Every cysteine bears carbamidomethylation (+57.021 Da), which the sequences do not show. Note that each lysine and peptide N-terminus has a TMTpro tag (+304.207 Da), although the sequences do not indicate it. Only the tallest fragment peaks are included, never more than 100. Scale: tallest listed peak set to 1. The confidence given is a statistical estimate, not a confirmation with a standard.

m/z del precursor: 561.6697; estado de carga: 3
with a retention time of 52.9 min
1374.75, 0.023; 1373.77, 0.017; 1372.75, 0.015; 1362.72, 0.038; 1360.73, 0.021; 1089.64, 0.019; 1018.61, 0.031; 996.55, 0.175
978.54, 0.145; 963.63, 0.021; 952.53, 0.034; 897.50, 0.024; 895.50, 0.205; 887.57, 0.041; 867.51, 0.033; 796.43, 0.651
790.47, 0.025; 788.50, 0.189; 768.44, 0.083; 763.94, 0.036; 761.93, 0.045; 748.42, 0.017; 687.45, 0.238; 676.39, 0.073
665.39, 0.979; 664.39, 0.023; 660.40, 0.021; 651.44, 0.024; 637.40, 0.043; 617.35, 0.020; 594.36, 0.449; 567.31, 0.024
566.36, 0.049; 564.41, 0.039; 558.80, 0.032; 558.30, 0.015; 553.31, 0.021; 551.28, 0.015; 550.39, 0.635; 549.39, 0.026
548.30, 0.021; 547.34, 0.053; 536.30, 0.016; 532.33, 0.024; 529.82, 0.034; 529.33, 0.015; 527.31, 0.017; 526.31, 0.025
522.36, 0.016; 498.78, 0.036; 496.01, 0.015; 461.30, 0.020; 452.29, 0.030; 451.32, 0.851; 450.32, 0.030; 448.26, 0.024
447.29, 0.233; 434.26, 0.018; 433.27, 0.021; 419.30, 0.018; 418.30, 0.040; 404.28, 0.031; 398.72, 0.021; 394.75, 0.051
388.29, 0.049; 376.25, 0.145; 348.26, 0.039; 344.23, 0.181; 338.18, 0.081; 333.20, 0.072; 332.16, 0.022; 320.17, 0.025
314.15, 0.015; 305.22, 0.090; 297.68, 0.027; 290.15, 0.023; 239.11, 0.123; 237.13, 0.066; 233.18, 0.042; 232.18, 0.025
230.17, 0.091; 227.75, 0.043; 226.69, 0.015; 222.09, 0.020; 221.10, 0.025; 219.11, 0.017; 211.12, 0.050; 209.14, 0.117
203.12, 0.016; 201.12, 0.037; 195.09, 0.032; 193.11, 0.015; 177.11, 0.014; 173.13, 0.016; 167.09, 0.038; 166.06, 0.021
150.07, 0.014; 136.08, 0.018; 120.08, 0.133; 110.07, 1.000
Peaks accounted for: 451.32 is y1 +K | 550.39 is y2 +V | 687.45 is y3 +H | 344.23 is y3++ | 788.50 is y4 +T | 394.75 is y4++ | 887.57 is y5 +V | 1018.61 is y6 +M | 1089.64 is y7 +A | 376.25 is b1 +A | 447.29 is b2 +A | 594.36 is b3 +F | 665.39 is b4 +A | 796.43 is b5 +M | 895.50 is b6 +V | 996.55 is b7 +T | 567.31 is b8++ +H | 978.54 is b7-H2O | 558.30 is b8-H2O++ | 348.26 is a1 | 419.30 is a2 | 566.36 is a3 | 637.40 is a4 | 768.44 is a5 | 867.51 is a6 | 173.13 is int. VT-CO | 201.12 is int. VT | 209.14 is int. HV-CO | 211.12 is int. TH-CO | 219.11 is int. AF | 221.10 is int. TH-H2O | 237.13 is int. HV | 239.11 is int. TH | 290.15 is int. AFA | 314.15 is int. MVT-H2O | 320.17 is int. VTH-H2O | 332.16 is int. MVT | 338.18 is int. VTH | 110.07 is H immonium | 120.08 is F immonium | 305.22 is intact tag
Candidate: AAFAMVTHVK
Probability correct: 99%
Modified residues: only the fixed ones; Precursor mass error: +2.3 ppm; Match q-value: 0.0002; Protein match: Transformation/transcription domain-associated protein (TRRAP, Q9Y4A5); Organism: Homo sapiens; Residues whose order the peaks leave open: none

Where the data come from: The sample comes from Homo sapiens. Peptides were generated by digestion with trypsin. Fragmentation: HCD.